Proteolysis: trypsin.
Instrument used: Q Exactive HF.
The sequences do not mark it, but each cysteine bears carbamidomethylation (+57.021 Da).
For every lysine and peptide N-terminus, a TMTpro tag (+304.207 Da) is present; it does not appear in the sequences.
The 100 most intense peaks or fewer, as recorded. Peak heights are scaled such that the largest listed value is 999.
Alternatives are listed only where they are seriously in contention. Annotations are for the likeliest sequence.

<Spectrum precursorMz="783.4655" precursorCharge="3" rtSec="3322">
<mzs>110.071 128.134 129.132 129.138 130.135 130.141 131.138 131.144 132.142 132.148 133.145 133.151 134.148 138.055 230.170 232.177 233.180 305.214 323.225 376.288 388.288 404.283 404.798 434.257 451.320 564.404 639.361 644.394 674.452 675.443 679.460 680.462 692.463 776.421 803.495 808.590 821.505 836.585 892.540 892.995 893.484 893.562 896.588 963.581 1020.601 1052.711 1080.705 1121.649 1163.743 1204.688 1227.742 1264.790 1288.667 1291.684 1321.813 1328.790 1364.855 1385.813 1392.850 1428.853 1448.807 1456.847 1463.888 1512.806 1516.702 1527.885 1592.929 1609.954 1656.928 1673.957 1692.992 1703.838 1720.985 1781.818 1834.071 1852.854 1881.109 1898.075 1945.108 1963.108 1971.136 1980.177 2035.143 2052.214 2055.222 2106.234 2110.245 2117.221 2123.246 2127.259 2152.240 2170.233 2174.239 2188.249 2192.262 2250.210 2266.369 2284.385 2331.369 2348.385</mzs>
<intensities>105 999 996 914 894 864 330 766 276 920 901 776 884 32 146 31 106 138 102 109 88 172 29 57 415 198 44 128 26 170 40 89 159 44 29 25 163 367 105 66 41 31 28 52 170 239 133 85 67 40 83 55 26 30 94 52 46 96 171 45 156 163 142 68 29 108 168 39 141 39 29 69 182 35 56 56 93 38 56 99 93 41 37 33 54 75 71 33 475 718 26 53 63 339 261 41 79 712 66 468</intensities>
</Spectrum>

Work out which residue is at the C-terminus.
Lysine (K).

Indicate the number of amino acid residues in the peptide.
Its length is 13 residues.

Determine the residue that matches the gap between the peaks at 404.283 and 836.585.
Gap of 432.302 observed, consistent with residue mass 432.302 for lysine (K) with a TMTpro tag.

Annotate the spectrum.
451.32 -> y1 +K; 564.40 -> y2 +I; 692.46 -> y3 +Q; 821.51 -> y4 +E; 892.54 -> y5 +A; 963.58 -> y6 +A; 1020.60 -> y7 +G; 1121.65 -> y8 +T; 1512.81 -> y11 +PFM[+15.9949]; 1945.11 -> y12 +K; 404.28 -> b1 +V; 836.59 -> b2 +K; 1080.71 -> b4 +PF; 1227.74 -> b5 +M[+15.9949]; 1328.79 -> b6 +T; 1385.81 -> b7 +G; 1456.85 -> b8 +A; 1527.89 -> b9 +A; 1656.93 -> b10 +E; 893.00 -> b11²⁺ +Q; 1898.08 -> b12 +I; 674.45 -> y3-H2O; 803.50 -> y4-H2O; 1204.69 -> y9-CH4SO; 1448.81 -> y11-CH4SO; 1881.11 -> y12-CH4SO; 1163.74 -> b5-CH4SO; 1264.79 -> b6-CH4SO; 1321.81 -> b7-CH4SO; 1392.85 -> b8-CH4SO; 1463.89 -> b9-CH4SO; 1592.93 -> b10-CH4SO; 1720.99 -> b11-CH4SO; 1834.07 -> b12-CH4SO; 376.29 -> a1; 808.59 -> a2; 1052.71 -> a4; 1428.85 -> a8; 2348.39 -> precursor; 305.21 -> whole tag; 128.13 -> reporter ion; 129.13 -> reporter ion; 129.14 -> reporter ion; 130.14 -> reporter ion; 130.14 -> reporter ion; 131.14 -> reporter ion; 131.14 -> reporter ion; 132.14 -> reporter ion; 132.15 -> reporter ion; 133.15 -> reporter ion; 133.15 -> reporter ion; 134.15 -> reporter ion

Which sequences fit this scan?
VKPFM[+15.9949]TGAAEQIK 0.99

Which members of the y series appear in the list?
y1, y2, y3, y4, y5, y6, y7, y8, y11 and y12.

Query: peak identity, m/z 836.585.
The ion b2 gives the peak at m/z 836.585; it corresponds to the first 2 residues (VK), charge 1+.

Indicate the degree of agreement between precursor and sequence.
Theoretical m/z 783.4658; mass error -0.4 ppm.

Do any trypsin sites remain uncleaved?
Zero.